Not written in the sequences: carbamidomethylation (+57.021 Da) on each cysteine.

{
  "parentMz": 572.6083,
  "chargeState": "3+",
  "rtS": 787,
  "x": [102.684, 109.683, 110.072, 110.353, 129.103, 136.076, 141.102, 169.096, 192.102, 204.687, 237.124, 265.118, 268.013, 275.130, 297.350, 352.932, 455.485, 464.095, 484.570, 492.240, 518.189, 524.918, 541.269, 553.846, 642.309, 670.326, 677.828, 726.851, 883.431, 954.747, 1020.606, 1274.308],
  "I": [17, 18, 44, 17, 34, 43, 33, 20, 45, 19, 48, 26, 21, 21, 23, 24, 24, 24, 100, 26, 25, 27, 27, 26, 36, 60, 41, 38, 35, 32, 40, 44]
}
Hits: {"YTPAGGQSAAAAGHNSGAK": "90%"}
PTMs: none
Calculated mass: 1714.8023 Da
Error: +0.4 ppm
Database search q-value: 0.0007
From protein: SKIP/SNW subfamily protein (ACA1_164930, L8GU49)
Position in protein: 139-157
Species: Acanthamoeba castellanii
Precursor neutral mass: 1714.803 Da
What each peak is: 484.570 = y17^3, 670.326 = y7, 237.124 = a2, 110.072 = immonium H, 136.076 = immonium Y, 677.828 = y16^2, 642.309 = y15^2, 883.431 = y10, 129.103 = y1-H2O, 265.118 = b2

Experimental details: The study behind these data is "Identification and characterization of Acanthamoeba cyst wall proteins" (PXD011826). Sample origin: Acanthamoeba castellanii str. Neff. Sample conditions: strain: Neff; material: purified mature cyst walls. Proteolytic enzyme: trypsin.